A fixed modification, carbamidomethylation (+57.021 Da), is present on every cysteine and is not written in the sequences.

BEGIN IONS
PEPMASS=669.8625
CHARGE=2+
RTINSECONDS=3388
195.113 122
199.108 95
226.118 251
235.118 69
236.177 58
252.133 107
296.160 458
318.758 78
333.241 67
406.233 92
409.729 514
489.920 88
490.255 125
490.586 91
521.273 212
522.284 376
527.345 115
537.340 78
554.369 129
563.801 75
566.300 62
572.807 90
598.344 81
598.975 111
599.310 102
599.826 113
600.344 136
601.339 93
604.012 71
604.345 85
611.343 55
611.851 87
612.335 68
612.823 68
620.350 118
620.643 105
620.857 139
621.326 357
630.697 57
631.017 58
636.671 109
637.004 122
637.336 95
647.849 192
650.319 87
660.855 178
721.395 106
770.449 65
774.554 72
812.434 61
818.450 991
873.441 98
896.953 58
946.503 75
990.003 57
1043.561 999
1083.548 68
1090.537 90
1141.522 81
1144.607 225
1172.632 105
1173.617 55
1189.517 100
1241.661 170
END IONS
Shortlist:
* PPTPQPPTGPPPR	99%
Modified residues: none | Elemental formula: C61H95N17O17 | Measured neutral mass: 1337.710 Da | Stretches of unproven order: P7-G9, P10-R13
Peak assignments: b2 = 195.113; int PT = 199.108; int PQ = 226.118; int GPP = 252.133; b3 = 296.160; y8++ = 409.729; b5 = 521.273; y10++ = 522.284; y11-H2O++ = 563.801; y11++ = 572.807; y12-H2O++ = 612.335; y12-NH3++ = 612.823; p-H2O++ = 660.855; y7 = 721.395; y8 = 818.450; b9 = 873.441; y9 = 946.503; y10 = 1043.561; y11 = 1144.607; y12 = 1241.661

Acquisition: Material from Homo sapiens was analysed. Tandem mass spectra were obtained by HCD.